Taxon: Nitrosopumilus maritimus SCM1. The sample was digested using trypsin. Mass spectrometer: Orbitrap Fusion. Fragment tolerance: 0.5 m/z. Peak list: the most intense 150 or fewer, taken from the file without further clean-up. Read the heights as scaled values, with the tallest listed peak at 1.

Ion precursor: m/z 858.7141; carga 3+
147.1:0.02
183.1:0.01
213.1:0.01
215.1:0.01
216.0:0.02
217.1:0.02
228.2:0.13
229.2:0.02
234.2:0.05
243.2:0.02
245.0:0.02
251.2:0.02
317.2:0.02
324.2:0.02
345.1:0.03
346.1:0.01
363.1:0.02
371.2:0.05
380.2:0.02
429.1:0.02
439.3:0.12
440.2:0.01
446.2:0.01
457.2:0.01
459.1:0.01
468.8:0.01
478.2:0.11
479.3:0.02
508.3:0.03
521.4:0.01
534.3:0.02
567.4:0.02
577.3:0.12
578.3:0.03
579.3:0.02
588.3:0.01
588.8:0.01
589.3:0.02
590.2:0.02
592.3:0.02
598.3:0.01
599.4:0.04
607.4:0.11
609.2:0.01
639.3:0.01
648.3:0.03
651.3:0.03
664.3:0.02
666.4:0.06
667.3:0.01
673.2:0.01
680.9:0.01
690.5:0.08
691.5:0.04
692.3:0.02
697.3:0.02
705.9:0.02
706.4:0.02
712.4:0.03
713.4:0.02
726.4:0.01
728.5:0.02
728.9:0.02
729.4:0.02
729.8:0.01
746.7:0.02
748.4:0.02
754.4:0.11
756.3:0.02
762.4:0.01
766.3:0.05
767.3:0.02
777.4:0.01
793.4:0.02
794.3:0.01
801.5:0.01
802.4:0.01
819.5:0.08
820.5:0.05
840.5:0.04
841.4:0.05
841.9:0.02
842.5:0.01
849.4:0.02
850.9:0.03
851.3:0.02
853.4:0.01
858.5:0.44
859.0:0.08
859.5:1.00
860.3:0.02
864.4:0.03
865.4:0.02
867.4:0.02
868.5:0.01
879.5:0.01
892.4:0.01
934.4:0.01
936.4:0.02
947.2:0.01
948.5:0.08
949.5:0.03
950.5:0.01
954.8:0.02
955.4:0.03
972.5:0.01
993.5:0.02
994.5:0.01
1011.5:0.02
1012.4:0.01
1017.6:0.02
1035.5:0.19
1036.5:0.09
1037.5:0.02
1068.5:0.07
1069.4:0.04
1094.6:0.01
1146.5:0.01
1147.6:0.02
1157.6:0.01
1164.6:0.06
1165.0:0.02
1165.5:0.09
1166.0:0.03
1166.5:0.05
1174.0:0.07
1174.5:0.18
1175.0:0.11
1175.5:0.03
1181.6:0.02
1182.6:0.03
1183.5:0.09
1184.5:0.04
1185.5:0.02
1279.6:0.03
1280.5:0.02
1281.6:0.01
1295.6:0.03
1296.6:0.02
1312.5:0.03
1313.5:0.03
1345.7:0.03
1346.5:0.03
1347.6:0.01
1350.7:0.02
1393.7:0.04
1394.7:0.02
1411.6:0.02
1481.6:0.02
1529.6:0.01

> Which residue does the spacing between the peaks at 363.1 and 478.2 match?
A gap of 115.1 fits aspartate (D), residue mass 115.0.

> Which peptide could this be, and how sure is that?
{"VKPPEDPDDTSNDESEEIVDESK": 0.99}

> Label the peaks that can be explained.
y1 at 147.1; y2 at 234.2; y3 at 363.1; y4 at 478.2; y5 at 577.3; y6 at 690.5; y7 at 819.5; y8 at 948.5; y9 at 1035.5; y10 at 1164.6; y11 at 1279.6; y12 at 1393.7; y21²⁺ at 1174.0; b2 at 228.2; b6 at 666.4; b9 at 993.5; b10 at 1094.6; b11 at 1181.6; b12 at 1295.6; b13²⁺ at 705.9; y7-H2O at 801.5; y9-H2O at 1017.6; y10-H2O at 1146.5; y10-NH3 at 1147.6; b5-NH3 at 534.3; y4 13C at 479.3; y5 13C at 578.3; b6 13C at 667.3; y6 13C at 691.5; y7 13C at 820.5; y8 13C at 949.5; b9 13C at 994.5; y9 13C at 1036.5; y11 13C at 1280.5; b12 13C at 1296.6; y12 13C at 1394.7

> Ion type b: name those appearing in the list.
b2, b6, b9, b10, b11, b12 and b13.

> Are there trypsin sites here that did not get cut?
No missed sites.

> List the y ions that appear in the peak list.
y1, y2, y3, y4, y5, y6, y7, y8, y9, y10, y11, y12 and y21.

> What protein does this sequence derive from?
Sodium/hydrogen exchanger (Nmar_0021, A9A512), residues 450 to 472.